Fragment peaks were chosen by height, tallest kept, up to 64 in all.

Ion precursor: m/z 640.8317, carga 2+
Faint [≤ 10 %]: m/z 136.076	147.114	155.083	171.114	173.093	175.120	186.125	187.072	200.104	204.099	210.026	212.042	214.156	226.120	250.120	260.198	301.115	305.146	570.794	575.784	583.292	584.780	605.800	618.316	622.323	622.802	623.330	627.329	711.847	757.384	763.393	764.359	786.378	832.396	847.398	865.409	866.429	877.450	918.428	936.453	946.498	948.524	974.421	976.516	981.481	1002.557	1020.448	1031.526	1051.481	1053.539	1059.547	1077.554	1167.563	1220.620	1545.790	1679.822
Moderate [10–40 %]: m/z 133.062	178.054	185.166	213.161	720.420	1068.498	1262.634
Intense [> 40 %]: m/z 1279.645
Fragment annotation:
- y1, 133.062
- immonium Y, 136.076
- a2, 185.166
- y2-NH3, 187.072
- y2, 204.099
- b2, 213.161
- y3, 305.146
- b7, 763.393
- b8, 877.450
- a9, 948.524
- b9, 976.516
- y9, 981.481
- y10-NH3, 1051.481
- b10-H2O, 1059.547
- y10, 1068.498
- b10, 1077.554
- y11, 1167.563
Proposed sequence: IVSGKDYNVTAN 0.99
PTMs: none
Chemical formula: C55H89N15O20
Calculated mass: 1279.6408 Da
Mass error: +6.3 ppm
Matched intensity: 32%
Organism: Homo sapiens
Termini: one end was not made by the enzyme
Order not shown by the fragments: G4-Y7

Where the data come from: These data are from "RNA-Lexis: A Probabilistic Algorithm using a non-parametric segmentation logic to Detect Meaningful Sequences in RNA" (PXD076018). The sample was sourced from Homo sapiens. Enzymatic digestion was performed using trypsin. Mass spectrometer: Orbitrap Exploris 480. Fragments with a clear isotope pattern were recalculated as singly charged ions.